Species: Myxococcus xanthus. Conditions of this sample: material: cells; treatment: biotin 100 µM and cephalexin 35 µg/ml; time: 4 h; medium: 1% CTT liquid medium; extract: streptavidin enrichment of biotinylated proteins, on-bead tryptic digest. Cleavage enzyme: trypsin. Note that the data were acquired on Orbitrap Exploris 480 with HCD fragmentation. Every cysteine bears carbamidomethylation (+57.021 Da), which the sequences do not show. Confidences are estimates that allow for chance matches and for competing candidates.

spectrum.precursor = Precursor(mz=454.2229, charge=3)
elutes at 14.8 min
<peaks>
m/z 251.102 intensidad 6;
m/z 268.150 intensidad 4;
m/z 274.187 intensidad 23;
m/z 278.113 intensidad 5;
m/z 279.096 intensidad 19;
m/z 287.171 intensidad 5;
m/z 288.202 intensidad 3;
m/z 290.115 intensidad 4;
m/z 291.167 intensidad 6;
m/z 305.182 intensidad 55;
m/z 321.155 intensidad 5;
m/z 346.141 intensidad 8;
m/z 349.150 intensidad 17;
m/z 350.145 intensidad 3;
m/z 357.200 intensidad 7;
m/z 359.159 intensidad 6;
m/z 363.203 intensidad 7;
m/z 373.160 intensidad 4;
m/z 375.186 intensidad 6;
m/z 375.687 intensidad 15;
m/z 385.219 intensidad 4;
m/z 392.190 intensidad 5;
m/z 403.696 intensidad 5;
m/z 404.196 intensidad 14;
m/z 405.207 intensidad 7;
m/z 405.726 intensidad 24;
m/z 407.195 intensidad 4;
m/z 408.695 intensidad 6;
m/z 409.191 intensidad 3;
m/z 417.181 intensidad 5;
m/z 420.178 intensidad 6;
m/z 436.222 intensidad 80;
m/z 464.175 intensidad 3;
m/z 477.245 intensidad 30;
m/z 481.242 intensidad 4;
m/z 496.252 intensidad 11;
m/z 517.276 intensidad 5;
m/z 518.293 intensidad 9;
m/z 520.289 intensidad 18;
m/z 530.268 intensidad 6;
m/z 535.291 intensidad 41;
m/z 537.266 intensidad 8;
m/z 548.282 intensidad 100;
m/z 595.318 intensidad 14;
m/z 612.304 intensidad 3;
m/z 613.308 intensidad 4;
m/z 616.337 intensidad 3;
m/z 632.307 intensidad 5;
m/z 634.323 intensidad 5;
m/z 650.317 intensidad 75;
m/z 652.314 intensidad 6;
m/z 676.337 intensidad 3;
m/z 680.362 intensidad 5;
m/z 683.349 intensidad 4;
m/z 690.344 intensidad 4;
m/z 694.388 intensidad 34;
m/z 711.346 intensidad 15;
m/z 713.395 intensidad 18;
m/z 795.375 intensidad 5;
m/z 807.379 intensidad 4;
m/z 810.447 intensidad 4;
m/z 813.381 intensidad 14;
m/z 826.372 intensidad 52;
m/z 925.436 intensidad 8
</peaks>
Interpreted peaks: 305.18 (y3) | 436.22 (y4) | 535.29 (y5) | 268.15 (y5++) | 650.32 (y6) | 813.38 (y7) | 407.20 (y7++) | 363.20 (b3) | 477.25 (b5) | 548.28 (b6) | 711.35 (b7) | 826.37 (b8) | 925.44 (b9) | 287.17 (y3-H2O) | 517.28 (y5-H2O) | 632.31 (y6-H2O) | 795.38 (y7-H2O) | 530.27 (b6-H2O) | 520.29 (a6) | 683.35 (a7) | 251.10 (YD-CO internal) | 278.11 (YGG internal) | 279.10 (YD internal) | 290.12 (MAS internal) | 346.14 (DVM internal) | 349.15 (AYGG internal) | 417.18 (DVMA internal)
Top hit: KAYGGAYDVMASK
Est. probability: 0.99
Molecular formula: C60H93N15O19S | Monoisotopic mass: 1359.6493 Da | Intensity explained: 67% | Bonds covered: 7 of 12 | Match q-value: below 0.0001 | Neutral mass: 1359.647 Da